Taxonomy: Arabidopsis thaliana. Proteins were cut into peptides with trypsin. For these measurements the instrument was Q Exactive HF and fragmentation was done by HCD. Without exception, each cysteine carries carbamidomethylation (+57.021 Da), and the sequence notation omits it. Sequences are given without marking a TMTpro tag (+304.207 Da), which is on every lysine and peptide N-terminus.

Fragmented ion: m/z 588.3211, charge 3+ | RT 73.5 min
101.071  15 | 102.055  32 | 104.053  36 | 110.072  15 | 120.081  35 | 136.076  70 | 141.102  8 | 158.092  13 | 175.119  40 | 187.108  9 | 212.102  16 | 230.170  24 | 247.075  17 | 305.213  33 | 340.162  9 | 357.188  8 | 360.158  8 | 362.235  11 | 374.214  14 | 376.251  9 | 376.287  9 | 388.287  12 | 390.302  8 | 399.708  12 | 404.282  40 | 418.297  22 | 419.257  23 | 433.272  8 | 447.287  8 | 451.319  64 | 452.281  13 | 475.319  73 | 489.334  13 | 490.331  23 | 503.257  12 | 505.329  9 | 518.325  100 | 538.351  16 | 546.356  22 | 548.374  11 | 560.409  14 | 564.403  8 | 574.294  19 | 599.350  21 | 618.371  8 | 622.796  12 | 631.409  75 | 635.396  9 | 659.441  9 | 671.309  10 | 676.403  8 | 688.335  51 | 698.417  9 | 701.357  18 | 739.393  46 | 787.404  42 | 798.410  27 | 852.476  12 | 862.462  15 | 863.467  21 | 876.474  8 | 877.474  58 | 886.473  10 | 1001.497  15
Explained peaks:
imm. Q 101.07
imm. E 102.06
imm. M 104.05
y1-NH3 158.09
y1 175.12
int MD 247.08
intact tag 305.21
y3-NH3 357.19
int IMD 360.16
b1 362.24
y3 374.21
b2 419.26
a3 490.33
y4 503.26
b3 518.33
y5 574.29
b4 631.41
y6-NH3 671.31
y6 688.34
y13++ 701.36
y7 787.40
b6 877.47
y8 886.47
y9 1001.50
Top candidate: GGVIMDVVNAEQAR
ID confidence: 0.99
Modifications: only the fixed ones
Elemental formula: C68[13C]7H128N20[15N]2O24S
Theoretical neutral mass: 1761.9368 Da
Error: +2.6 ppm
Share of listed intensity explained: 47%
Observed mass: 1761.941 Da